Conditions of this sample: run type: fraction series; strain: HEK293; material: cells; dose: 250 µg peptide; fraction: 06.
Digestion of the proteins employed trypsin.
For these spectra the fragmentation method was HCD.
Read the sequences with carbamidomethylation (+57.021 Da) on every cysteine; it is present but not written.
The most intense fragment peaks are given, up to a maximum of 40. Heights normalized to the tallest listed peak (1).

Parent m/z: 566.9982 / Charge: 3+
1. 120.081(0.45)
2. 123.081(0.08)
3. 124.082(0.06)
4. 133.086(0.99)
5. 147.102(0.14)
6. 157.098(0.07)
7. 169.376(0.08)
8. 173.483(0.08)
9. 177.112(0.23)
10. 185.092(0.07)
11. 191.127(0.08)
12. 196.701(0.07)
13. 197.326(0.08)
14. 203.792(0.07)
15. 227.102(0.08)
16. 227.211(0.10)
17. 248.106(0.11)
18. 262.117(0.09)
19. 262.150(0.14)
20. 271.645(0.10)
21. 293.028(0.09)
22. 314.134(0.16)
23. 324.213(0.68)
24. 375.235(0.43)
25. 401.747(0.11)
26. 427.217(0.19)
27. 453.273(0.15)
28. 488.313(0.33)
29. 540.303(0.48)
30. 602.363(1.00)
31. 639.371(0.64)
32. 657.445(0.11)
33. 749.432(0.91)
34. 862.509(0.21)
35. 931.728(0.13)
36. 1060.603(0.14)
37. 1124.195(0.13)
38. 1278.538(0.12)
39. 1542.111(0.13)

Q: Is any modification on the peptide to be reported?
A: Yes, this peptide carries deamidation on Q3.

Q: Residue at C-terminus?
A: Arginine, written R.

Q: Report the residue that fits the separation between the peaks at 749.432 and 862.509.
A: Difference 113.077, in line with leucine or isoleucine (L/I) (residue mass 113.084).

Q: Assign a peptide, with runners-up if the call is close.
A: SPQ[Deamidated]ILVPTLFNLLSR
Posterior probability: 0.99

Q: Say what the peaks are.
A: 262.150: y2, 375.235: y3, 488.313: y4, 602.363: y5, 749.432: y6, 862.509: y7, 1060.603: y9, 185.092: b2, 314.134: b3, 427.217: b4, 540.303: b5, 639.371: b6, 157.098: a2, 227.102: PQ[Deamidated] internal, 262.117: FN internal, 453.273: PQ[Deamidated]IL internal, 120.081: imm(F)